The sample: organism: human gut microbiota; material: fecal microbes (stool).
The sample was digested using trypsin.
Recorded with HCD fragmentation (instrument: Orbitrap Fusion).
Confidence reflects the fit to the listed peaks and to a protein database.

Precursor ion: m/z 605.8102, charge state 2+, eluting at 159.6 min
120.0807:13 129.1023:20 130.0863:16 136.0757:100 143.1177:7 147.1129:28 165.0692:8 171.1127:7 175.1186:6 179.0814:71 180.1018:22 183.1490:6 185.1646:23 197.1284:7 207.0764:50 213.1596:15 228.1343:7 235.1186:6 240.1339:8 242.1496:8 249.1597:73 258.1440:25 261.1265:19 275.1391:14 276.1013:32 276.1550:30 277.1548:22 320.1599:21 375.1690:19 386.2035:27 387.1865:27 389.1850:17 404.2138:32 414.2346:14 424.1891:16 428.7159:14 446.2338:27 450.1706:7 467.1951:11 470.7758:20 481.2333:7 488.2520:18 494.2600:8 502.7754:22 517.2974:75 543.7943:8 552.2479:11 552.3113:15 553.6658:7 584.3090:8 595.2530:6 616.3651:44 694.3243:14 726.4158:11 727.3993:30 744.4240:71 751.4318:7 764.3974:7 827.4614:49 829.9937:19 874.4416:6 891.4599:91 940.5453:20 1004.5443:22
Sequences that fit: {"(carb)-YLM(ox)QVLQEK": "highly likely"}
Precursor error: -0.4 ppm
Bonds covered: 8 of 8
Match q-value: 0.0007
Measured neutral mass: 1209.606 Da
Stretches of unproven order: none
Peak annotations: [(129.1023, "y1-H2O"), (130.0863, "y1-NH3"), (136.0757, "immonium Y"), (147.1129, "y1"), (179.0814, "a1"), (185.1646, "int VL-CO"), (207.0764, "b1"), (213.1596, "int VL"), (228.1343, "int QV"), (242.1496, "int LQ"), (258.1440, "y2-H2O"), (261.1265, "int LM(ox)"), (276.1013, "int M(ox)Q"), (276.1550, "y2"), (320.1599, "b2"), (375.1690, "int M(ox)QV"), (386.2035, "y3-H2O"), (387.1865, "y3-NH3"), (389.1850, "int LM(ox)Q"), (404.2138, "y3"), (414.2346, "y7-CH4SO(2+)"), (446.2338, "y7(2+)"), (467.1951, "b3"), (470.7758, "y8-CH4SO(2+)"), (488.2520, "int LM(ox)QV"), (494.2600, "y8-NH3(2+)"), (502.7754, "y8(2+)"), (517.2974, "y4"), (595.2530, "b4"), (616.3651, "y5"), (694.3243, "b5"), (726.4158, "y6-H2O"), (727.3993, "y6-NH3"), (744.4240, "y6"), (827.4614, "y7-CH4SO"), (891.4599, "y7"), (940.5453, "y8-CH4SO"), (1004.5443, "y8")]